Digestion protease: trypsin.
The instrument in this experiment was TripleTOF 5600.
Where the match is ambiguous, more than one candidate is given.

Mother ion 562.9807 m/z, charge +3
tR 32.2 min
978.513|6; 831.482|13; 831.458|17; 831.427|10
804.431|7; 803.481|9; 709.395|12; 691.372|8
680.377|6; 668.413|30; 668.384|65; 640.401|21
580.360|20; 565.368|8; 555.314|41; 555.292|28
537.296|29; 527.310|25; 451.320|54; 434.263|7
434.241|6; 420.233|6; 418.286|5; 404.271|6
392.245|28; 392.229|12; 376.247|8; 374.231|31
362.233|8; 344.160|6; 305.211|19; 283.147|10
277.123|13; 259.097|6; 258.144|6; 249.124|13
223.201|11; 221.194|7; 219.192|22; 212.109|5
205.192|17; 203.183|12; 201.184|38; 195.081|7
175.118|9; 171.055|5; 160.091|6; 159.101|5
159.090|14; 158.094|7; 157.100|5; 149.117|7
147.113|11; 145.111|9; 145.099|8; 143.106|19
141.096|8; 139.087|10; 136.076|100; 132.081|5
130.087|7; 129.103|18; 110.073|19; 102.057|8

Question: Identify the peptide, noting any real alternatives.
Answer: (itraq8)-SYLYFEEK(itraq8)
P(correct): 0.90
Runners-up: none found

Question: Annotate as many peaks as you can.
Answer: y1 at 451.320, y2 at 580.360, y3 at 709.395, b1 at 392.245, b2 at 555.314, b3 at 668.384, b4 at 831.458, b5 at 978.513, y4-NH3^2 at 420.233, b2-H2O at 537.296, a2 at 527.310, a3 at 640.401, imm Y at 136.076, intact tag at 305.211

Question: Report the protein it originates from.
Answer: B30.2/SPRY domain-containing protein (ASH2L, A0ABI7Y9Y9), residues 522 to 529.

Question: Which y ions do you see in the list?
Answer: y1, y2 and y3.

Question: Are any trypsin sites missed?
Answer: No.

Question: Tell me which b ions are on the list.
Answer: b1, b2, b3, b4 and b5.